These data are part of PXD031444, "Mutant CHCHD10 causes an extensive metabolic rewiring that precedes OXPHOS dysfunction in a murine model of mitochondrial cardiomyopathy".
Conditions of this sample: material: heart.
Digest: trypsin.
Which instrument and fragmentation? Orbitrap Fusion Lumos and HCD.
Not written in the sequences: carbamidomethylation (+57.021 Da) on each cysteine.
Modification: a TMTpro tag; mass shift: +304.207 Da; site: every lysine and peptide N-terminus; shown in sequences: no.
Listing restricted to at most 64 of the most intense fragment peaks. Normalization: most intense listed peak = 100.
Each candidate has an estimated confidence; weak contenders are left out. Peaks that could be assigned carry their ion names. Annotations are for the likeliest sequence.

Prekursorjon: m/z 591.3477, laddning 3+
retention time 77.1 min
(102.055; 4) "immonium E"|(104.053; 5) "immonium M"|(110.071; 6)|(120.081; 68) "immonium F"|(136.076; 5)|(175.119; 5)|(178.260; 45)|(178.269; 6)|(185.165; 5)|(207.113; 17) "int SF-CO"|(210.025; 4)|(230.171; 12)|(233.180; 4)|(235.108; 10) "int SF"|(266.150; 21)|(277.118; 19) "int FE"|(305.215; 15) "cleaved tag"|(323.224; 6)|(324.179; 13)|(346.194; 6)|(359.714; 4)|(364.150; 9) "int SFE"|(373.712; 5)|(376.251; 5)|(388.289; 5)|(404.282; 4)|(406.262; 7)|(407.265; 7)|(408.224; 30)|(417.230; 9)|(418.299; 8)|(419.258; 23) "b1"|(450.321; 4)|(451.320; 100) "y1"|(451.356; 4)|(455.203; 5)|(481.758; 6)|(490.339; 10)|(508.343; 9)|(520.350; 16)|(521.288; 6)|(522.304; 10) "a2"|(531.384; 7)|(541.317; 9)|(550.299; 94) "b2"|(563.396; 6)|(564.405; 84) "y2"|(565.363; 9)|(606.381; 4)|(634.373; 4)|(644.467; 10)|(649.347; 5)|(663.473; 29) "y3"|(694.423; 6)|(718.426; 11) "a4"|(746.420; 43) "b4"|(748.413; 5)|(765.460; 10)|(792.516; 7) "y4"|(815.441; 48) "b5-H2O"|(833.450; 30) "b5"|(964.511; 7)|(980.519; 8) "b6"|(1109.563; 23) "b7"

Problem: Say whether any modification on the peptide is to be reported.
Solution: None.

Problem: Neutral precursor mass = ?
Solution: 1771.021 Da, i.e. (m/z − 1.00728) × 3.

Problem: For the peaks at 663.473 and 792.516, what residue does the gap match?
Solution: The gap is 129.043, which matches glutamate (E), residue mass 129.043.

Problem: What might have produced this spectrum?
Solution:
  NMPVSFEVIK (firm, 99%)

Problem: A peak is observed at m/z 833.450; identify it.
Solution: The peak at m/z 833.450 is assigned to b5, which represents the first 5 residues (NMPVS), charge 1+.

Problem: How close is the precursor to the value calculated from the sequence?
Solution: Calculated m/z 591.3473 implies an error of +0.8 ppm.

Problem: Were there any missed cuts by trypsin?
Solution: No.

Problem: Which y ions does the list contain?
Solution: y1, y2, y3 and y4.